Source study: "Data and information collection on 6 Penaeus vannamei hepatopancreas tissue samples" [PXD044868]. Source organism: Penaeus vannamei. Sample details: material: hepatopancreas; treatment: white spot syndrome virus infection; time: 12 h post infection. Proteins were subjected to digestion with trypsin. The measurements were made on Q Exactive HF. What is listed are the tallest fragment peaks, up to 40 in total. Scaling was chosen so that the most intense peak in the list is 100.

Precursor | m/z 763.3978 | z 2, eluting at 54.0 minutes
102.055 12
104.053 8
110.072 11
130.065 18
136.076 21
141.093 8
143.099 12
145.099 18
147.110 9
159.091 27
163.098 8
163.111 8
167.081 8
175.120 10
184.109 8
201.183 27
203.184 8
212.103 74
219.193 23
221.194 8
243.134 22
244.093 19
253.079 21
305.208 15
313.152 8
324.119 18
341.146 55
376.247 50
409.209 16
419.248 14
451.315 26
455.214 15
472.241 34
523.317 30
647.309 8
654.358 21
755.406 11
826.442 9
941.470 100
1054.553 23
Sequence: [+304.2054]-AFMTADLPNEL [near certain]
Chemical formula: C61[13C]7H108N15[15N]O21S
Intensity explained: 46%
Observed mass: 1524.781 Da
Stretches of unproven order: P8-L11
Annotation: [(102.06, "immonium E"), (104.05, "immonium M"), (243.13, "y2-H2O"), (341.15, "PNE internal"), (376.25, "b1"), (455.21, "y4-NH3"), (472.24, "y4"), (523.32, "b2"), (654.36, "b3"), (755.41, "b4"), (826.44, "b5"), (941.47, "b6"), (1054.55, "b7")]